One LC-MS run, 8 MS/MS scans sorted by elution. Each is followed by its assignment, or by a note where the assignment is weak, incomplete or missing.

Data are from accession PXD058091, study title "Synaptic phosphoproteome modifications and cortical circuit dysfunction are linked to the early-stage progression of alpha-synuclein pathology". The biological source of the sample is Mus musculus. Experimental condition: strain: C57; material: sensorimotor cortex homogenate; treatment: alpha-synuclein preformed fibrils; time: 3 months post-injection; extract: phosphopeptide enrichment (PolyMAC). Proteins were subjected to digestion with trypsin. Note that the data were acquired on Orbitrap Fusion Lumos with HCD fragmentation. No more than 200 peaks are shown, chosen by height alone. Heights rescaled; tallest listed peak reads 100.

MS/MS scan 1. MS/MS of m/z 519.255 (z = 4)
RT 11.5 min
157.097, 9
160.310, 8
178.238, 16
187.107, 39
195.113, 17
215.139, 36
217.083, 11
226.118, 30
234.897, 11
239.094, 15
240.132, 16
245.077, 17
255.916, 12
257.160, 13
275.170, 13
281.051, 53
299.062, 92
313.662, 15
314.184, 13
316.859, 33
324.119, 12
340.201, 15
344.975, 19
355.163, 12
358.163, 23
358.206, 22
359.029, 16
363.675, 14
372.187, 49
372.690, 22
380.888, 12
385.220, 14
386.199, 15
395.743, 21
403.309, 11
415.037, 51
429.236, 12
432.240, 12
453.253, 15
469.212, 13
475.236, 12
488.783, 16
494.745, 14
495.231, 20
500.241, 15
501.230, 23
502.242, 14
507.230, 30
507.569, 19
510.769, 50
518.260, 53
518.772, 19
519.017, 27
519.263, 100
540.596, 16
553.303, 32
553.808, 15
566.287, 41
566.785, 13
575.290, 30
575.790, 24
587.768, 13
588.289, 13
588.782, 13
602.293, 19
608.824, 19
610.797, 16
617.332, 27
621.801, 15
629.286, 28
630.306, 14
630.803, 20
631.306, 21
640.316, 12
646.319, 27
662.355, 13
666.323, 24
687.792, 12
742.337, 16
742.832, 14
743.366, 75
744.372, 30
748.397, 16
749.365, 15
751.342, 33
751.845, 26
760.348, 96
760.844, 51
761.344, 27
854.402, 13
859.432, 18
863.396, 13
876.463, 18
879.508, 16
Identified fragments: 257.160 = y2-H2O, 275.170 = y2, 340.201 = b3-H2O, 355.163 = internal-PEQ, 358.206 = b3, 363.675 = y6-NH3++, 372.187 = y6++, 372.690 = y6++ M+1, 385.220 = y3-H2O, 386.199 = y3-NH3, 488.783 = b9-H3PO4++, 500.241 = y4-H2O, 501.230 = y4-NH3, 540.596 = y13+++, 553.303 = b10-H3PO4++, 553.808 = b10-H3PO4++ M+1, 566.287 = b5-NH3, 602.293 = b10++, 617.332 = b11-H3PO4++, 629.286 = y5-NH3, 646.319 = y5, 666.323 = b11++, 743.366 = y6, 744.372 = y6 M+1, 854.402 = y7-NH3, 879.508 = b8-H3PO4
First choice: KTQPQKVS[+79.9663]PEQPQDQQK [90%]; KT[+79.9663]QPQKVSPEQPQDQQK [5%]
The doubt is over which residue is modified.
Chemical formula: C84H141N26O33P
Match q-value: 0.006
Organism: Mus musculus
Order not shown by the fragments: K1-Q3, Q5-E10, Q13-Q15, Q16-K17

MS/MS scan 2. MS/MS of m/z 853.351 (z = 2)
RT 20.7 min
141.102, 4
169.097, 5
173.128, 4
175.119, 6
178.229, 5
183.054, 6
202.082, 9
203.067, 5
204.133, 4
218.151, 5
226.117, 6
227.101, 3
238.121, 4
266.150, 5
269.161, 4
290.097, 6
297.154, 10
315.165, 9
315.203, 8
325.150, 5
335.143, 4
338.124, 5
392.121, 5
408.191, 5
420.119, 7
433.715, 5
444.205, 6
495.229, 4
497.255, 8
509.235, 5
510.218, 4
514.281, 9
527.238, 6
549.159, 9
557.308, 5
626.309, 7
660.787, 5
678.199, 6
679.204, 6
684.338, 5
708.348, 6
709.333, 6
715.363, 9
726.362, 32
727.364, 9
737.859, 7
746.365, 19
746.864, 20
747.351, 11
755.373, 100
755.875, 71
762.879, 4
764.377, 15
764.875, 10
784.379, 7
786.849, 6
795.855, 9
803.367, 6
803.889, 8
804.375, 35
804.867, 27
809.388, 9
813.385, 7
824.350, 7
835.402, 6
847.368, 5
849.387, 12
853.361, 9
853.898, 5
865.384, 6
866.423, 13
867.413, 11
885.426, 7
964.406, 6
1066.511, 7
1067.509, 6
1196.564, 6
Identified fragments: 175.119 = y1, 202.082 = b2, 297.154 = b3-H2O, 315.165 = b3, 444.205 = b4, 514.281 = y5-H3PO4, 527.238 = b5-H2O, 626.309 = b6-H2O, 726.362 = y7-H3PO4, 727.364 = y7-H3PO4 M+1, 747.351 = y14-H3PO4++, 784.379 = b8-H3PO4, 804.375 = precursor-H3PO4++, 824.350 = y7, 964.406 = y9-H3PO4
First choice: NSLETVGT[+79.9663]PDS[+79.9663]GRGR [90%]; NSLET[+79.9663]VGTPDS[+79.9663]GRGR [10%]
The doubt is over which residue is modified.
Chemical formula: C61H106N22O31P2
Organism: Mus musculus
Order not shown by the fragments: N1-S2, T5-T8, P9-G14

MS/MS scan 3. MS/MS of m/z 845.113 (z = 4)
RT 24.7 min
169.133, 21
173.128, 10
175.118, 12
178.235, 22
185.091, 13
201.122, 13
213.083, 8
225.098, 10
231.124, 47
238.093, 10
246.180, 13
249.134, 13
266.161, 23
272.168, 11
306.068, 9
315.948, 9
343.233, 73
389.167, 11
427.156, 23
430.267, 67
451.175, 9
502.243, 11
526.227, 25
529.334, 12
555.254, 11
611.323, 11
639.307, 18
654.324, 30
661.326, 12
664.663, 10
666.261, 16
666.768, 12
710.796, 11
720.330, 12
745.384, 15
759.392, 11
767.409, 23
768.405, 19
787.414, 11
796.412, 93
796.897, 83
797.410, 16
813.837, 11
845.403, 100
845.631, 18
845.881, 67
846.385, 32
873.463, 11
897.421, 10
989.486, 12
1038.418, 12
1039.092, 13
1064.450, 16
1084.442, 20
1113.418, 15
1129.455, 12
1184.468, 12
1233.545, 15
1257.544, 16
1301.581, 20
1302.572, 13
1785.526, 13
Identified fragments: 246.180 = y2, 249.134 = b2-NH3, 266.161 = b2, 343.233 = y3, 389.167 = internal-SSDV, 427.156 = internal-HSSD, 430.267 = y4, 529.334 = y5, 555.254 = b5, 654.324 = b6, 767.409 = b7, 768.405 = b7 M+1, 873.463 = y8, 1064.450 = b18-H2O++, 1301.581 = y12-H3PO4
First choice: KHSSDVLKEESEDDQNHS[+79.9663]DEDNTEVSPVK [70%]; KHSSDVLKEES[+79.9663]EDDQNHSDEDNTEVSPVK [15%]
The doubt is over which residue is modified.
Organism: Mus musculus

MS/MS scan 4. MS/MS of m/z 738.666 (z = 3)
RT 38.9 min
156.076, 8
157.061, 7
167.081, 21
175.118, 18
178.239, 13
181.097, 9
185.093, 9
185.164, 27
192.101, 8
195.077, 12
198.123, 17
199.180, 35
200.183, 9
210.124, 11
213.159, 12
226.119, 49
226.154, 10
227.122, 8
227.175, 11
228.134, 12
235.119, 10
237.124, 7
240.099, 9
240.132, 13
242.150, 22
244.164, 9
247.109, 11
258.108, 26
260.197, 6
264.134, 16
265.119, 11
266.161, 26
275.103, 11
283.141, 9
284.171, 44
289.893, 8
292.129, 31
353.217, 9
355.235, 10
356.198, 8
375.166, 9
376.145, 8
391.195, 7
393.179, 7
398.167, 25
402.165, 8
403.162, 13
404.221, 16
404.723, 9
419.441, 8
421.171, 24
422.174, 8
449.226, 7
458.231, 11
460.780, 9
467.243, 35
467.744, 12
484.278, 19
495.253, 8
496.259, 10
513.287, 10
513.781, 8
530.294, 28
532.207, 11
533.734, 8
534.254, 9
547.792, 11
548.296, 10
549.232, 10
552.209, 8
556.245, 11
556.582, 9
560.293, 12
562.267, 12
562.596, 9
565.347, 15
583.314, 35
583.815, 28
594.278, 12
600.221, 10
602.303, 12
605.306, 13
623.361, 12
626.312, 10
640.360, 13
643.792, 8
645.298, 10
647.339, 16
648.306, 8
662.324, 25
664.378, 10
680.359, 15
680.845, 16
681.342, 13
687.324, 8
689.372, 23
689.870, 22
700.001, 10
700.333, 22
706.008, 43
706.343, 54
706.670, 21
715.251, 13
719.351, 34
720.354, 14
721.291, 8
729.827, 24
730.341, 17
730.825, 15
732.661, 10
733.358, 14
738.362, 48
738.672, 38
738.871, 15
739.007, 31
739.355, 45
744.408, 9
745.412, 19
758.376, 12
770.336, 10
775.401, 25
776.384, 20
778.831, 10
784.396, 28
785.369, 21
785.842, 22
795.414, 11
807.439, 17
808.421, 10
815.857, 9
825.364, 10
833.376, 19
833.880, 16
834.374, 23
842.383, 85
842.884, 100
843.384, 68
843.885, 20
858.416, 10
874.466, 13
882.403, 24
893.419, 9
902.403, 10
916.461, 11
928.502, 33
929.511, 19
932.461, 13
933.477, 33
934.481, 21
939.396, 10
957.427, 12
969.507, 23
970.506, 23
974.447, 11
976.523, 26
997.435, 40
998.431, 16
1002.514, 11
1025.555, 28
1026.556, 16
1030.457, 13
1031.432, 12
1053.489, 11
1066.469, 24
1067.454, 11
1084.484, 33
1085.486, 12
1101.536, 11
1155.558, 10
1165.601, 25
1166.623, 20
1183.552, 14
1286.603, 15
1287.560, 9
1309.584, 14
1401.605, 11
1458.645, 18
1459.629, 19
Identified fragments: 292.129 = internal-GSF, 404.221 = y8++, 404.723 = y8++ M+1, 458.231 = b4, 467.243 = y10-H3PO4++, 467.744 = y10-H3PO4++ M+1, 495.253 = y5, 533.734 = b10-H2O++, 560.293 = y12-H3PO4++, 605.306 = b5, 623.361 = y6, 645.298 = b6-NH3, 662.324 = b6, 706.008 = precursor-H3PO4+++, 706.343 = precursor-H3PO4+++ M+1, 719.351 = b7, 720.354 = b7 M+1, 732.661 = precursor-H2O+++, 738.672 = precursor+++, 739.007 = precursor+++ M+1, 807.439 = y8, 882.403 = b8, 933.477 = y10-H3PO4, 934.481 = y10-H3PO4 M+1, 957.427 = y9-NH3, 974.447 = y9, 997.435 = b9, 998.431 = b9 M+1, 1066.469 = b10-H2O, 1067.454 = b10-NH3, 1084.484 = b10, 1085.486 = b10 M+1, 1183.552 = b11, 1309.584 = b13-H3PO4
First choice: RAETFGGYDSVGS[+79.9663]PSKGGSFK [98%]
Chemical formula: C93H141N26O35P
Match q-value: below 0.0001
Organism: Mus musculus
Order not shown by the fragments: R1-T4, P14-S15, G17-K21

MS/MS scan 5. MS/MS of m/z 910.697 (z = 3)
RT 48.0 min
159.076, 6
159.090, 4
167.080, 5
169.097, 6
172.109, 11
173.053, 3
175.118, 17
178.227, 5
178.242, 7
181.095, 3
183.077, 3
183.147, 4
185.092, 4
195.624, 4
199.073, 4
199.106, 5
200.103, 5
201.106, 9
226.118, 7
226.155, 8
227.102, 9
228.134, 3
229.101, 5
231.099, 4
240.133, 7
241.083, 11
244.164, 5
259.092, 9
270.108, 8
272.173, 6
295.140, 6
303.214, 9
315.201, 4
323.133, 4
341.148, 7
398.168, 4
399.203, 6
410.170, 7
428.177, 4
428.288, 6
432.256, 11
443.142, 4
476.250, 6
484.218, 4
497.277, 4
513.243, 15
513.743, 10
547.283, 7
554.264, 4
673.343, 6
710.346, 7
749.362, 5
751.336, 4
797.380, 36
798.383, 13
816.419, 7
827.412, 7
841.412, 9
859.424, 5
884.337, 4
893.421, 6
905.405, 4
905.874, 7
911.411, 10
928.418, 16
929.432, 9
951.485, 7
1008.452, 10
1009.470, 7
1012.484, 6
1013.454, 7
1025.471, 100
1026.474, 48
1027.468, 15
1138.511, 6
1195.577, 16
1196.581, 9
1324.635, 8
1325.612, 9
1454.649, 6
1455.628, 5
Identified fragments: 159.076 = internal-AS, 172.109 = a2, 175.118 = y1, 183.077 = b2-NH3, 200.103 = b2, 201.106 = internal-PM-CO, 229.101 = internal-PM, 231.099 = internal-EE-CO, 241.083 = internal-EE-H2O, 259.092 = internal-EE, 270.108 = b3-NH3, 303.214 = y2, 341.148 = b4-NH3, 399.203 = internal-GLPM, 428.177 = b5-NH3, 432.256 = y3, 513.243 = y8++, 513.743 = y8++ M+1, 547.283 = y4, 710.346 = y5, 797.380 = y6, 798.383 = y6 M+1, 928.418 = y7, 1008.452 = y8-NH3, 1025.471 = y8, 1026.474 = y8 M+1, 1027.468 = y8 M+2, 1195.577 = y10, 1196.581 = y10 M+1
First choice: QASASYDS[+79.9663]EEEEEGLPMSYDEKR [45%]; QASASY[+79.9663]DSEEEEEGLPMSYDEKR [45%]; QASAS[+79.9663]YDSEEEEEGLPMSYDEKR [10%]
The doubt is over which residue is modified.
Organism: Mus musculus

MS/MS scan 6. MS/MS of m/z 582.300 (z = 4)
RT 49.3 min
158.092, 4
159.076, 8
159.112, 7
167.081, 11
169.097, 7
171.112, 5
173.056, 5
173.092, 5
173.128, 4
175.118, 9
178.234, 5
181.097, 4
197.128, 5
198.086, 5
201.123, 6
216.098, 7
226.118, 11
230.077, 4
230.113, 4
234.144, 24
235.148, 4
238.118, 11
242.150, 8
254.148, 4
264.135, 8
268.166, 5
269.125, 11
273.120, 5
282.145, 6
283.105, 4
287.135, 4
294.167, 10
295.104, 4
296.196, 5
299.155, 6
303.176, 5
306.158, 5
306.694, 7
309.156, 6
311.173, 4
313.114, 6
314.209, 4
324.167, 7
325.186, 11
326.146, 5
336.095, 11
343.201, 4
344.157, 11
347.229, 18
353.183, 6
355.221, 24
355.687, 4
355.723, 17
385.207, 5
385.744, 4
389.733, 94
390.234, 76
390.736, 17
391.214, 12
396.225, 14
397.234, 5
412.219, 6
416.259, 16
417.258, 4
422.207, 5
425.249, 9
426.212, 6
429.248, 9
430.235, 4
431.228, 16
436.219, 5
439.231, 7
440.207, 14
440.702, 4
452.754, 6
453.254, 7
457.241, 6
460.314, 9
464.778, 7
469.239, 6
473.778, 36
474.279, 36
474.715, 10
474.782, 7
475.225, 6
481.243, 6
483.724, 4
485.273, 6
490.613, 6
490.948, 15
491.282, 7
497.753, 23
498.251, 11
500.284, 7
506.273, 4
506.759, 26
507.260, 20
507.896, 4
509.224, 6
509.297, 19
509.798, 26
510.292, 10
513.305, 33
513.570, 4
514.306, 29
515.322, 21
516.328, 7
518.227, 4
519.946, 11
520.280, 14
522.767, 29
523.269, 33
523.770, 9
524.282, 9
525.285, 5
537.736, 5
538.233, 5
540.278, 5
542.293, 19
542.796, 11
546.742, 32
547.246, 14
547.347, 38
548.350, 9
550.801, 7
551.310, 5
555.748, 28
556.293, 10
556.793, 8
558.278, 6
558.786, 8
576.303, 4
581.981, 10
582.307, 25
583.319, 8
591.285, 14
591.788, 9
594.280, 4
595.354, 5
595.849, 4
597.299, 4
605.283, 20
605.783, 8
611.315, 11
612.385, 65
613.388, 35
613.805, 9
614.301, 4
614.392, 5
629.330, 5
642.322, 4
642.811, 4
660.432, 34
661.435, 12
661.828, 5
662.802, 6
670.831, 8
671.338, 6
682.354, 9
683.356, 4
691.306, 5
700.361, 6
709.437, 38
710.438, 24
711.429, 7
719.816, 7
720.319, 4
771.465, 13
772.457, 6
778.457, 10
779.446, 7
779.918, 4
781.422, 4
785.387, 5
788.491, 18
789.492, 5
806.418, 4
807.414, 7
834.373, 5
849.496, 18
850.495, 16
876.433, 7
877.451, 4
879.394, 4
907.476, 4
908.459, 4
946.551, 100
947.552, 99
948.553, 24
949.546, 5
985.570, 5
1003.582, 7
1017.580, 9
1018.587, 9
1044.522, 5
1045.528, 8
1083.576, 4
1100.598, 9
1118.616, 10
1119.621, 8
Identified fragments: 198.086 = internal-GGT-H2O, 216.098 = internal-GGT, 234.144 = y2, 235.148 = y2 M+1, 269.125 = internal-GTQ-H2O, 287.135 = internal-GTQ, 294.167 = b2, 296.196 = internal-LSI-H2O, 299.155 = b5-H3PO4++, 314.209 = internal-LSI, 325.186 = internal-TQL-H2O, 343.201 = internal-TQL, 344.157 = internal-GGTQ, 347.229 = y3, 385.744 = y7-H2O++, 391.214 = b7-H3PO4++, 430.235 = internal-TQLS, 431.228 = b3, 440.207 = b7++, 460.314 = y4, 464.778 = y9-H2O++, 473.778 = y9++, 474.279 = y9++ M+1, 474.715 = b8-H2O++, 474.782 = y9++ M+2, 483.724 = b8++, 506.759 = b10-H3PO4++, 507.260 = b10-H3PO4++ M+1, 513.570 = b15+++, 518.227 = b9-H2O++, 546.742 = b10-H2O++, 547.246 = b10-H2O++ M+1, 547.347 = y5, 548.350 = y5 M+1, 550.801 = y11-NH3++, 555.748 = b10++, 556.293 = b11-H3PO4++, 556.793 = b11-H3PO4++ M+1, 597.299 = b5-H3PO4, 605.283 = b11++, 605.783 = b11++ M+1, 660.432 = y6, 661.435 = y6 M+1, 771.465 = y7-NH3, 781.422 = b7-H3PO4, 788.491 = y7, 789.492 = y7 M+1, 879.394 = b7, 946.551 = y9, 947.552 = y9 M+1, 948.553 = y9 M+2, 985.570 = y10-H2O, 1003.582 = y10, 1100.598 = y11-NH3
First choice: HRHPS[+79.9663]LASSGVNGGTQLSILSK [98%]
Chemical formula: C95H161N32O34P
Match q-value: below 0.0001
Organism: Mus musculus
Order not shown by the fragments: H1-R2, P4-A7, S9-G10, G14-T15, S21-K22

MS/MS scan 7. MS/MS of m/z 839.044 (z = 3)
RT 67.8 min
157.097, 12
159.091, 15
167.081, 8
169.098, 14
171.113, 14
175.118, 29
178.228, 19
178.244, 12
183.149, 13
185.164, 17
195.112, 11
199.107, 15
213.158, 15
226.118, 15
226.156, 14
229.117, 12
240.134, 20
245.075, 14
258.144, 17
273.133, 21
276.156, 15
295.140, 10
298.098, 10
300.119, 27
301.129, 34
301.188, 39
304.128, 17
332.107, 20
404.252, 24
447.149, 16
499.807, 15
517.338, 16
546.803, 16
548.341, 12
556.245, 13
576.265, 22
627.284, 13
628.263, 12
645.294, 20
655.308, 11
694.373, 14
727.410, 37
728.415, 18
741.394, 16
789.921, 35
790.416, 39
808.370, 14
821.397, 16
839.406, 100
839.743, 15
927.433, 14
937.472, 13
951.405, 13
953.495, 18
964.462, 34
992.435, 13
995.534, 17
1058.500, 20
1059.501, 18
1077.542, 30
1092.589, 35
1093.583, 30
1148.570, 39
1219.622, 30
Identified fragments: 258.144 = y2-H2O, 273.133 = a2, 276.156 = y2, 300.119 = internal-PSD, 301.129 = b2, 404.252 = y3, 517.338 = y4, 546.803 = y9++, 576.265 = internal-PSDYI, 627.284 = b6-H2O, 645.294 = b6, 808.370 = b7, 995.534 = y8, 1092.589 = y9, 1093.583 = y9 M+1
First choice: HYTVGSYDS[+79.9663]FDAPSDYIIKEK [70%]; HYT[+79.9663]VGSYDSFDAPSDYIIKEK [10%]
The doubt is over which residue is modified.

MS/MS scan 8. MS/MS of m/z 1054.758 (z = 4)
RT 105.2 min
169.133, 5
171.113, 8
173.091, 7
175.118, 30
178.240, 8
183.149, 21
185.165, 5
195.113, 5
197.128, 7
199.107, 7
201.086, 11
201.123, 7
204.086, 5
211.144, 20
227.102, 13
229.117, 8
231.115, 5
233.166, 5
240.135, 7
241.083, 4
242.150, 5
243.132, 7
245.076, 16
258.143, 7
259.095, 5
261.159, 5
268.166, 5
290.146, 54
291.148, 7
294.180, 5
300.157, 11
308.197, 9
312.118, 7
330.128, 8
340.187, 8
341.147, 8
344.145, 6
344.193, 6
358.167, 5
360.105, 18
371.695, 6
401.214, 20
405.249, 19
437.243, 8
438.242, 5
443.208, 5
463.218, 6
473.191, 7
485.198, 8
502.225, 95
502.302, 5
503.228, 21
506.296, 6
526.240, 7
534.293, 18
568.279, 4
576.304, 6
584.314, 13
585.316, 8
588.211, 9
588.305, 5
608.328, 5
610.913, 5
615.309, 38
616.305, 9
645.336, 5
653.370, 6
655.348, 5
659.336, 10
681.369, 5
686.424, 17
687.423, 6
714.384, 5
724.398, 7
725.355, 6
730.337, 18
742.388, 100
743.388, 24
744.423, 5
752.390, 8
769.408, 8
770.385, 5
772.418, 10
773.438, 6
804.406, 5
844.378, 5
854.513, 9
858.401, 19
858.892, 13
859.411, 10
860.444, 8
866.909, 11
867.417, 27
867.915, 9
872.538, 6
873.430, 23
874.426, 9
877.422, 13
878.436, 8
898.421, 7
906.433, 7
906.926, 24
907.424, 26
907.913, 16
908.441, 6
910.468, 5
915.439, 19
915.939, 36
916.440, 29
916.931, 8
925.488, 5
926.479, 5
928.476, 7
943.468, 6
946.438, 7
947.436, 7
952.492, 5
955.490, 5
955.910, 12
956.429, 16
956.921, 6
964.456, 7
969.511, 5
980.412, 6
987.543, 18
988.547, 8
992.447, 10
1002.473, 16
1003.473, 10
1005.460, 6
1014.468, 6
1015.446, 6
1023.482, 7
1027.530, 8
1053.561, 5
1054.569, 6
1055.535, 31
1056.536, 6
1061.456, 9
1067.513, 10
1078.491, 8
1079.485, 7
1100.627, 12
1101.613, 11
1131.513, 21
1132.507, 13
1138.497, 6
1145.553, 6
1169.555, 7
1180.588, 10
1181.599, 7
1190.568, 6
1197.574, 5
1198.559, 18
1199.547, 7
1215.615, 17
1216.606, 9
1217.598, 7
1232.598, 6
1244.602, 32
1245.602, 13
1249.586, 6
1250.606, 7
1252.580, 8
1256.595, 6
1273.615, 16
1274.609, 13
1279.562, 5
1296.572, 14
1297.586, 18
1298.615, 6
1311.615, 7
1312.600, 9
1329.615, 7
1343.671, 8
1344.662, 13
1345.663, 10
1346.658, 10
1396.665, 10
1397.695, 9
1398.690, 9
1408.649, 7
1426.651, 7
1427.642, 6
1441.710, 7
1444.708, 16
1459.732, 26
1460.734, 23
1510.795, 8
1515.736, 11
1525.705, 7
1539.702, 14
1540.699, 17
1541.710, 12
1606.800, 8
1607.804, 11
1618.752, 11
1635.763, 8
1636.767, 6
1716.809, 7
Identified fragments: 175.118 = y1, 183.149 = a2, 195.113 = internal-PP, 199.107 = internal-EP-CO, 201.123 = internal-DL-CO, 211.144 = b2, 227.102 = internal-EP, 229.117 = internal-DL, 233.166 = internal-FL-CO, 240.135 = internal-ASV-H2O, 243.132 = internal-LE, 245.076 = internal-DE, 258.143 = internal-ASV, 261.159 = internal-FL, 290.146 = y2, 291.148 = y2 M+1, 308.197 = b3, 340.187 = internal-EPL, 344.145 = internal-DLD, 360.105 = internal-DED, 405.249 = b4, 463.218 = internal-SFDI, 473.191 = internal-DLDE, 485.198 = y4-NH3, 502.225 = y4, 502.302 = b5, 503.228 = y4 M+1, 534.293 = internal-PPPLE, 615.309 = y5, 655.348 = internal-PPLEFA, 686.424 = b7, 687.423 = b7 M+1, 730.337 = y6, 854.513 = b9-H2O, 858.401 = y15-NH3++, 866.909 = y15++, 906.433 = y16-H2O++, 906.926 = y16-NH3++, 907.424 = y16-NH3++ M+1, 915.439 = y16++, 915.939 = y16++ M+1, 916.440 = y16++ M+2, 987.543 = b10, 988.547 = b10 M+1, 1061.456 = y9-NH3, 1100.627 = b11, 1131.513 = y10-H2O, 1132.507 = y10-H2O M+1, 1279.562 = y11-NH3, 1441.710 = b14-H2O, 1459.732 = b14, 1460.734 = b14 M+1, 1606.800 = b15, 1607.804 = b15 M+1, 1618.752 = y14-NH3, 1635.763 = y14, 1636.767 = y14 M+1, 1716.809 = y30-H3PO4++
First choice: IPPPPLASVDLDEDFLFT[+79.9663]EPLPPPLEFANSFDIPDDR [98%]
Chemical formula: C193H284N41O63P
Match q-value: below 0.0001
Organism: Mus musculus
Order not shown by the fragments: I1-P2, L6-A7, S8-D10, D12-D14, L16-L21, P24-F31, P34-D35